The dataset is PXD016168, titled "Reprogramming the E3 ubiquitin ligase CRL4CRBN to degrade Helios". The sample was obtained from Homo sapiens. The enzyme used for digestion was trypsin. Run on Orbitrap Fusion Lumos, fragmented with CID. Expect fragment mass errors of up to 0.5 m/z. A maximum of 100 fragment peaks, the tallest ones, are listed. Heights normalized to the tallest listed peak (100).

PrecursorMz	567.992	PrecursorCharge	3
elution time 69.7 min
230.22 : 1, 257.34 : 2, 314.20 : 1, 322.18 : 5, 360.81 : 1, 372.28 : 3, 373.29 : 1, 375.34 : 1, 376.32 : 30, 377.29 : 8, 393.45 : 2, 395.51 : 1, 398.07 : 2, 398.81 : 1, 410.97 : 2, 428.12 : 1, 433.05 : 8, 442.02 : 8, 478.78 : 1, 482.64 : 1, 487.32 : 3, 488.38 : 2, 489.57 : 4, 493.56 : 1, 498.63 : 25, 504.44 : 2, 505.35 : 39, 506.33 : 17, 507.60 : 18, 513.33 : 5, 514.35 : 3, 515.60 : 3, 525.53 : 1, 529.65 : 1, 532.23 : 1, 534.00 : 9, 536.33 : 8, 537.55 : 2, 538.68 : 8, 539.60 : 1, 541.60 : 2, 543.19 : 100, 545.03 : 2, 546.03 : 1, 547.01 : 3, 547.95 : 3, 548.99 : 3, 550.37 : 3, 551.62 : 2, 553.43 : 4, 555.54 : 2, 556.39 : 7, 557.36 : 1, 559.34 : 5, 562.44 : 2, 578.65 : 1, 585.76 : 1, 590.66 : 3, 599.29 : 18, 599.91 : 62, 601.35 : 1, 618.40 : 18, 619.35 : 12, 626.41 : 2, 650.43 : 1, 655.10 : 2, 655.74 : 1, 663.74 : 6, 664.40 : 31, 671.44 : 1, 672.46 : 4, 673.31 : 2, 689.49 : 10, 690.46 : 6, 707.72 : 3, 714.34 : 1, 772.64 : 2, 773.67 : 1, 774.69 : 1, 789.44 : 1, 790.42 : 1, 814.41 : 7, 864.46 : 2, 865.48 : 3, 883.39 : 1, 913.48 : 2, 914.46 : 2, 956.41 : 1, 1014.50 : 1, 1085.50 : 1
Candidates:
1) (tmt)-AAPPTAGSMAIEK(tmt) | 0.99
Chemical formula: C69[13C]8H130N16[15N]2O22S | Calculated mass: 1700.9537 Da | Intensity explained: 53% | Cleavages seen: 6 of 12 | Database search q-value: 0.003 | Source protein: Small subunit processome component 20 homolog (UTP20, O75691) | Location: 454-466 | Taxon: Homo sapiens | Precursor neutral mass: 1700.954 Da | Order not shown by the fragments: A1-A2, P3-S8
Interpreted peaks:
b2	372.28
b2 isotope	373.29
y1	376.32
y1 isotope	377.29
b8 2+	442.02
y2-H2O	487.32
b9-H2O 2+	498.63
y2	505.35
y2 isotope	506.33
b9 2+	507.60
b10-H2O 2+	534.00
b10 2+	543.19
b11 2+	599.29
y3	618.40
y4-NH3	672.46
y4	689.49
b8-H2O	864.46